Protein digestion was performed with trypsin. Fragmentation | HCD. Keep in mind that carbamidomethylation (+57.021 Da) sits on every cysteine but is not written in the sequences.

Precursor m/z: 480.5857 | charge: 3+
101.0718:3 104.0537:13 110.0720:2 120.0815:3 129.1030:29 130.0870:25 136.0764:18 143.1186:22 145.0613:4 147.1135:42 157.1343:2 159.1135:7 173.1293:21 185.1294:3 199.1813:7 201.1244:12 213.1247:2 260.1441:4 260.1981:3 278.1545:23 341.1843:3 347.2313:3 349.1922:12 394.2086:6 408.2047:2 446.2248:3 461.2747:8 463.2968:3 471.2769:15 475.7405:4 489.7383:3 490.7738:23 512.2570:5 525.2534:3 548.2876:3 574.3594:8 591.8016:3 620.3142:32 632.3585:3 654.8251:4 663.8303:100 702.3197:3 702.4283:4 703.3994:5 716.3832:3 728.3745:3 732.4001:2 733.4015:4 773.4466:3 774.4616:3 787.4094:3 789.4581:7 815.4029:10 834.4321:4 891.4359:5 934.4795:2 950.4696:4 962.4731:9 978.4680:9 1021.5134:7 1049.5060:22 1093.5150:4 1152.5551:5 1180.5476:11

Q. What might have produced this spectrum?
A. ISGSDARQLYAMK
Match confidence: near certain, 99%
Other candidates: none

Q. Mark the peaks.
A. imm Q 101.0718; imm M 104.0537; y1-H2O 129.1030; y1-NH3 130.0870; imm Y 136.0764; SG internal 145.0613; y1 147.1135; a2 173.1293; b2 201.1244; y2-H2O 260.1441; y2 278.1545; y3 349.1922; b8^2 408.2047; y8^2 490.7738; y4 512.2570; y9^2 548.2876; y10^2 591.8016; y11^2 620.3142; y12-H2O^2 654.8251; y12^2 663.8303; a8 787.4094; b8 815.4029

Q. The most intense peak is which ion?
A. The m/z 663.8303 peak is y12^2, meaning the last 12 residues (SGSDARQLYAMK), charge 2+.

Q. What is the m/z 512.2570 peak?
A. mz=512.2570; ion=y4; description=the last 4 residues (YAMK), charge 1+